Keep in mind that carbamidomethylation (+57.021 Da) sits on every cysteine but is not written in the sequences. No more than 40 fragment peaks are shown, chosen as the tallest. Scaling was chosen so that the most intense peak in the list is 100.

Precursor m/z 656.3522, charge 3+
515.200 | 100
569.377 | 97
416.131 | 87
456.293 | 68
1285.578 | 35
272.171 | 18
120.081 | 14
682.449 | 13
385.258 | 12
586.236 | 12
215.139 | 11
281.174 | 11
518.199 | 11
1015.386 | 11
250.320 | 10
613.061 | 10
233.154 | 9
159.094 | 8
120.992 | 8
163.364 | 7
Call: VLM[Oxidation]QHPDTFAEILAIPR (confidence 0.90)
PTMs: oxidation on M3
Formula: C89H143N23O25S
Calculated mass: 1966.0346 Da
Share of listed intensity explained: 47%
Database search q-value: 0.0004
Taxon: Trichoplusia ni
Measured neutral mass: 1966.035 Da
Explained peaks: 120.081 immonium F | 272.171 y2 | 385.258 y3 | 456.293 y4 | 569.377 y5 | 682.449 y6 | 1285.578 b11

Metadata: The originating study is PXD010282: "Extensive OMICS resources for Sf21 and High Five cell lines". Species in the dataset: Spodoptera frugiperda and Trichoplusia ni. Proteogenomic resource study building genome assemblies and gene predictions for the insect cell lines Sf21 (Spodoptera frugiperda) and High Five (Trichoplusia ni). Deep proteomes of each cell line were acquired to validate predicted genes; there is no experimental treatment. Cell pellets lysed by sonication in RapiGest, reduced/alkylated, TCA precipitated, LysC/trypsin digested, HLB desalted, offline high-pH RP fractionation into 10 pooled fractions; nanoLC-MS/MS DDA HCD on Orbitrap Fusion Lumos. Conditions of this sample: strain: High Five; material: cells; extract: tryptic peptides, high pH reversed-phase prefractionated; method: MaxQuant Andromeda peak list, HCD FTMS. Enzyme used for proteolysis: trypsin. Fragment m/z values are singly charged equivalents where a charge could be assigned, and as recorded otherwise.